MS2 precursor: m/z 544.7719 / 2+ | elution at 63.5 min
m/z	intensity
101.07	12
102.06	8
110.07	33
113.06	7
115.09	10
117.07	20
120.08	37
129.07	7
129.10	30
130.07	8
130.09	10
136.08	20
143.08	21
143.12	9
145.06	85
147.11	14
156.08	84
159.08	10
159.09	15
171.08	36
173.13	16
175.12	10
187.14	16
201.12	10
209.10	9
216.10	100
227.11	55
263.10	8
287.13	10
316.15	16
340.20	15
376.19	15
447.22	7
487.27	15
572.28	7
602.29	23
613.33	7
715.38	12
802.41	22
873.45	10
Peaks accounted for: 156.08 (y1 +H); 227.11 (y2 +A); 340.20 (y3 +L); 487.27 (y4 +F); 602.29 (y5 +D); 715.38 (y6 +L); 802.41 (y7 +S); 873.45 (y8 +A); 145.06 (b2 +SG); 216.10 (b3 +A); 287.13 (b4 +A); 209.10 (y2-H2O); 117.07 (a2); 101.07 (int. GA-CO); 115.09 (int. AA-CO); 129.07 (int. GA); 143.08 (int. AA); 159.08 (int. AS); 173.13 (int. SL-CO); 201.12 (int. SL); 263.10 (int. DF); 316.15 (int. SLD); 376.19 (int. LDF); 447.22 (int. DFLA); 110.07 (imm(H)); 120.08 (imm(F))
Peptide call: SGAASLDFLAH
Conf.: almost certain
Also possible: none close
Modifications: none
Formula: C48H73N13O16
Share of listed intensity explained: 77%
Termini: one end was not made by the enzyme
Stretches of unproven order: S1-G2

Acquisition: Sample: Drosophila melanogaster. The protease here was trypsin. Which instrument and fragmentation? Q Exactive and HCD.